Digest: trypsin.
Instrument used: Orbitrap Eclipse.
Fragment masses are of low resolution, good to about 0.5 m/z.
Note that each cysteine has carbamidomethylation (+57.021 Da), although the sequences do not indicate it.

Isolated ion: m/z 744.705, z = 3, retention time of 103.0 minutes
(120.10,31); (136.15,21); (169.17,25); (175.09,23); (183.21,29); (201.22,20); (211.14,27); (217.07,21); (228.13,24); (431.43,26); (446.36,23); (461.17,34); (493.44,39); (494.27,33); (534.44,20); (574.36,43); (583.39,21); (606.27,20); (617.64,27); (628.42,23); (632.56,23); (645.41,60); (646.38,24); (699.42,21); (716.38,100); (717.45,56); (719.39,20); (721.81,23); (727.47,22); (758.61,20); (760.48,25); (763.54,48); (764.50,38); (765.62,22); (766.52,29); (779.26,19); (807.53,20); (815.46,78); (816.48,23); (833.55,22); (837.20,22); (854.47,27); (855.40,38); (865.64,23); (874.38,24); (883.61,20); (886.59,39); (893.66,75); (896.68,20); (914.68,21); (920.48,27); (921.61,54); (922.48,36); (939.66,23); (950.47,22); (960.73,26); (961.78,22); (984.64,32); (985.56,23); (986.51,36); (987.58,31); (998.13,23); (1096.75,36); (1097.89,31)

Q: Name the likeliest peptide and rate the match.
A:
#1 SEFELLCAADPLAVAAQEAAR: 99%

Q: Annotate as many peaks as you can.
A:
- 120.10: immonium F
- 175.09: y1
- 217.07: b2
- 446.36: y4
- 574.36: y5
- 606.27: b5 or y12++
- 617.64: b11++
- 628.42: y6-NH3
- 645.41: y6
- 646.38: y6 isotope
- 699.42: y7-NH3
- 716.38: y7
- 717.45: y7 isotope
- 719.39: b6
- 815.46: y8
- 816.48: y8 isotope
- 886.59: y9
- 950.47: b8
- 1096.75: y11
- 1097.89: y11 isotope

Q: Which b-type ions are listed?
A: b2, b6, b8 and b11.

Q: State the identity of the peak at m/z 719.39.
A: m/z 719.39: b6, the first 6 residues (SEFELL), charge 1+.

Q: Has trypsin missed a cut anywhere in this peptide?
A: None.

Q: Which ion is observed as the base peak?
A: m/z: 716.38 | Ion: y7 | Description: the last 7 residues (AAQEAAR), charge 1+